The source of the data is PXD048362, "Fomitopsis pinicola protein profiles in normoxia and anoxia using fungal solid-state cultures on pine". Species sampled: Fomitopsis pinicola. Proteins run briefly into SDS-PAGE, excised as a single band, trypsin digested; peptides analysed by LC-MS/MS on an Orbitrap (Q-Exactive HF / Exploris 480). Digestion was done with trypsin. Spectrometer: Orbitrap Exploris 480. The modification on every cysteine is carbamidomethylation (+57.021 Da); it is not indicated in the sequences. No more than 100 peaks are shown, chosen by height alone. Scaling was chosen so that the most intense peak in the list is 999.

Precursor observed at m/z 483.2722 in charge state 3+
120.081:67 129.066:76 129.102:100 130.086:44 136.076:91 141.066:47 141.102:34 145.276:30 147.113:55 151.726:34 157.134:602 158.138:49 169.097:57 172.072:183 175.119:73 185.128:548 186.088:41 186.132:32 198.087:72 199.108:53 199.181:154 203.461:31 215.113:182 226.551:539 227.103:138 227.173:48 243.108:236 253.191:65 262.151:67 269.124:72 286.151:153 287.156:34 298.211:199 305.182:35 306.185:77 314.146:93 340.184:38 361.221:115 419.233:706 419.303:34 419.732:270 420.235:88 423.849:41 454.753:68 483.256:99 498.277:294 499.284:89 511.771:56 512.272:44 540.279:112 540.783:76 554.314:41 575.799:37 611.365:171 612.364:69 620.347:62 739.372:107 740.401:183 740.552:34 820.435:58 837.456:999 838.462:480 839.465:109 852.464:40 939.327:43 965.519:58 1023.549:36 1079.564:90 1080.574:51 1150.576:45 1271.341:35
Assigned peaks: 175.119 is y1+; 262.151 is y2+; 361.221 is y3+; 498.277 is y4+; 611.365 is y5+; 306.185 is y5++; 740.401 is y6+; 419.233 is y7++; 454.753 is y8++; 965.519 is y9+; 511.771 is y10++; 1079.564 is y11+; 540.279 is y11++; 1150.576 is y12+; 575.799 is y12++; 185.128 is b2+; 298.211 is b3+; 837.456 is b10+; 820.435 is y7-NH3+; 157.134 is a2+; 129.066 is int. AG; 141.102 is int. AP-CO; 169.097 is int. AP; 172.072 is int. GGG; 186.088 is int. AGG; 199.108 is int. PE-CO; 199.181 is int. LI-CO; 227.103 is int. PE; 227.173 is int. LI; 243.108 is int. AGGG; 158.138 is a2+ isotope; 186.132 is b2+ isotope; 419.732 is y7++ isotope; 420.235 is y7++ 2nd isotope; 499.284 is y4+ isotope; 512.272 is y10++ isotope; 540.783 is y11++ isotope; 612.364 is y5+ isotope; 838.462 is b10+ isotope; 839.465 is b10+ 2nd isotope; 1080.574 is y11+ isotope
Proposed peptide: ALIAGGGAPEIHVSR (0.99)
Mass error: +0.3 ppm
Share of listed intensity explained: 75%
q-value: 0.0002
Observed mass: 1446.795 Da
Order taken from the database: A1-L2